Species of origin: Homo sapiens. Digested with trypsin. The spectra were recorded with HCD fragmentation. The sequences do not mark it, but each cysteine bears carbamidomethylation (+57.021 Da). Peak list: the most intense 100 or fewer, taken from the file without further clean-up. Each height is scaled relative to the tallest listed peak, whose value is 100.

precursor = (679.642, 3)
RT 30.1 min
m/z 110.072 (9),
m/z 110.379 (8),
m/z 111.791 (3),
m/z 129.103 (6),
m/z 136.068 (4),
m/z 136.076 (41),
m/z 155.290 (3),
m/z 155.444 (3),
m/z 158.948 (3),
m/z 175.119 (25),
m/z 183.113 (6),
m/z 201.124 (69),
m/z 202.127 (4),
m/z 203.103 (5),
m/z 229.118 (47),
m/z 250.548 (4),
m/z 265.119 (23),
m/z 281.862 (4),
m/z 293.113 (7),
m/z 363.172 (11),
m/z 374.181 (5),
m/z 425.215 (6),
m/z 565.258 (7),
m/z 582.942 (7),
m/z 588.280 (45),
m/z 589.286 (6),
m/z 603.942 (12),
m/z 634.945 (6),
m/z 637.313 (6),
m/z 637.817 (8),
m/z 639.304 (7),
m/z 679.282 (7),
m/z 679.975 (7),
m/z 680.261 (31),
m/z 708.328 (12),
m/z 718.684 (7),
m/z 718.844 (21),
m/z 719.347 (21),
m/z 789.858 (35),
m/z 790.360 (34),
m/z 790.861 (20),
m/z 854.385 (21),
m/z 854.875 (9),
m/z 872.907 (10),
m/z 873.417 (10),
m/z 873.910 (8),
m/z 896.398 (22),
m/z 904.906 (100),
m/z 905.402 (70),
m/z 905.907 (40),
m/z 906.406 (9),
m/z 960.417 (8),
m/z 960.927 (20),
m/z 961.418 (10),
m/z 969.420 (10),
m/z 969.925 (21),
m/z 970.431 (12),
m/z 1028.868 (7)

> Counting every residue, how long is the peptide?
Peptide length = 16 residues.

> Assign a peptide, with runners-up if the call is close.
VETEYARYENGHYSYR (99%)

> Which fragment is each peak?
110.072: imm H
136.076: imm Y
175.119: y1
201.124: a2
202.127: a2 M+1
229.118: b2
265.119: int(EY-CO)
293.113: int(EY)
363.172: y5 2+
425.215: y3
588.280: y4
589.286: y4 M+1
708.328: y11 2+
789.858: y12 2+
790.360: y12 2+ M+1
790.861: y12 2+ M+2
854.385: y13 2+
896.398: y7
904.906: y14 2+
905.402: y14 2+ M+1
905.907: y14 2+ M+2
906.406: y14 2+ M+3
960.417: y15-H2O 2+
960.927: y15-NH3 2+
969.420: y15 2+
969.925: y15 2+ M+1
970.431: y15 2+ M+2

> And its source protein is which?
Transcriptional enhancer factor TEF-3 (TEAD4, Q15561), residues 345 to 360.

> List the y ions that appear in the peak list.
y1, y3, y4, y5, y7, y11, y12, y13, y14 and y15.

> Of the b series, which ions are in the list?
b2.

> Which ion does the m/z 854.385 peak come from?
m/z 854.385 = y13 2+; the last 13 residues (EYARYENGHYSYR), charge 2+.